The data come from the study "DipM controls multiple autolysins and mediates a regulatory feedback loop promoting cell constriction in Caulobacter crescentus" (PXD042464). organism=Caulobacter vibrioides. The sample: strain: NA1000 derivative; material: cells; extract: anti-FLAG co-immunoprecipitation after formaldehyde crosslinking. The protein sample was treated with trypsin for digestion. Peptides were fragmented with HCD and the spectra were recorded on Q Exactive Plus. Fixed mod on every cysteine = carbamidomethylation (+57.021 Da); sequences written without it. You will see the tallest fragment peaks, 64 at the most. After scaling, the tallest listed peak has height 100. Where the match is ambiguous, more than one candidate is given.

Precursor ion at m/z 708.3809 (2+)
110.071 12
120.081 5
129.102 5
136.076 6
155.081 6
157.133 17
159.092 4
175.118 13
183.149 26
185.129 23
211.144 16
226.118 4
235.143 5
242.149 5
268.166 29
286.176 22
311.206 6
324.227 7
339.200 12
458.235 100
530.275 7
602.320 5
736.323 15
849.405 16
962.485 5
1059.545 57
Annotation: 136.076 imm(Y), 155.081 int PG, 157.133 a2, 175.118 y1, 183.149 int PL-CO, 185.129 b2, 211.144 int PL, 268.166 b3-H2O, 286.176 b3, 324.227 int PLL, 339.200 b4-H2O, 458.235 y4, 530.275 y9++, 602.320 int PLLYD, 736.323 y6, 849.405 y7, 962.485 y8, 1059.545 y9
Best match: LATAPLLYDPGER
Probability correct: 99%
Modifications: none
Molecular formula: C64H102N16O20
Calculated monoisotopic mass: 1414.7456 Da
Mass error: +1.1 ppm
Bond coverage: 8 of 12
Protein match: Beta-lactamase family protein (CCNA_03743, A0A0H3CD04)
Protein positions: 245-257
Protein's organism: Caulobacter vibrioides
Measured neutral mass: 1414.747 Da
Residues the ladder does not order: L1-A2, Y8-D9, P10-E12